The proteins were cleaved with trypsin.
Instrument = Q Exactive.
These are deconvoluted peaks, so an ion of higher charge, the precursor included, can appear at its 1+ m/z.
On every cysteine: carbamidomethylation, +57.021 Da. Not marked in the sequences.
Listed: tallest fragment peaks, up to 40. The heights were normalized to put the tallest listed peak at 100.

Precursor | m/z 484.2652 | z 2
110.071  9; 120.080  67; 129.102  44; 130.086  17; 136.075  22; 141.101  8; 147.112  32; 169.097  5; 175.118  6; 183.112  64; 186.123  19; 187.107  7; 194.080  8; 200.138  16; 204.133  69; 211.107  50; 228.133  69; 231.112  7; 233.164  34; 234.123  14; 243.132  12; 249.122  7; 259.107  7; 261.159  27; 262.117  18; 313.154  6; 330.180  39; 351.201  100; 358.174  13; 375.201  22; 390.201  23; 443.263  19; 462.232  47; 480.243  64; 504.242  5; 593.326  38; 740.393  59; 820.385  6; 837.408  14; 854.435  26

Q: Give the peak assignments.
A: 147.112 is y1 +K, 204.133 is y2 +G, 351.201 is y3 +F, 480.243 is y4 +E, 593.326 is y5 +I, 740.393 is y6 +F, 854.435 is y7 +N, 228.133 is b2 +LN, 375.201 is b3 +F, 129.102 is y1-H2O, 130.086 is y1-NH3, 186.123 is y2-H2O, 187.107 is y2-NH3, 462.232 is y4-H2O, 837.408 is y7-NH3, 211.107 is b2-NH3, 358.174 is b3-NH3, 200.138 is a2, 233.164 is internal FI-CO, 234.123 is internal NF-CO, 243.132 is internal IE, 261.159 is internal FI, 262.117 is internal NF, 390.201 is internal FIE, 504.242 is internal NFIE, 120.080 is imm(F)

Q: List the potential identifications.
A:
1. LNFIEFGK (0.99)